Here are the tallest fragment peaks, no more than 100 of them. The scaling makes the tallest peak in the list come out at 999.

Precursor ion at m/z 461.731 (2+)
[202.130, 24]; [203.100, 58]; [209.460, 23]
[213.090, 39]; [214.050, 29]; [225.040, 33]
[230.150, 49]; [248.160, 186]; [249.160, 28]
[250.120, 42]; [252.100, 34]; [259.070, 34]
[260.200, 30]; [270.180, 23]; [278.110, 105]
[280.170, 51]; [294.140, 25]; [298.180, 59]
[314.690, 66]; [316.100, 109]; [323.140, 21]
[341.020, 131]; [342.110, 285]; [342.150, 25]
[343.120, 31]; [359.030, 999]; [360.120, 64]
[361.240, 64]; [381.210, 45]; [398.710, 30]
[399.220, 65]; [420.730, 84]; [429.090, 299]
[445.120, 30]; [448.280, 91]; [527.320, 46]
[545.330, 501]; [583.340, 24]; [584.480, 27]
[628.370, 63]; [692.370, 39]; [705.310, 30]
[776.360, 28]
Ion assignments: y2 248.16, y3 361.24, y4 448.28, y5 545.33, y6 692.37, b7 776.36, y2-H2O 230.15, y5-H2O 527.32, y6-CH4SO 628.37, b2-H2O 213.09, b3-H2O 360.12, a2 203.10, internal PSI 298.18
Potential peptides:
1) ETM[+15.9949]PSITK (99%)
Modifications: oxidation on M3; Molecular formula: C38H67N9O15S; Calculated mass: 921.4477 Da; Bonds covered: 6 of 7; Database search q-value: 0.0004; Protein: Methylmalonate-semialdehyde/malonate-semialdehyde dehydrogenase [acylating], mitochondrial (Aldh6a1, Q02253); Location: 158-165; Taxon: Rattus norvegicus; Neutral mass: 921.447 Da; Residues whose order the peaks leave open: E1-T2

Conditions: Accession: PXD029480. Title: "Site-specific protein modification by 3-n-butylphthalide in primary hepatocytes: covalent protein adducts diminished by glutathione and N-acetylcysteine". The sample is from Rattus norvegicus. Protease: trypsin. For these measurements the instrument was Q Exactive HF-X.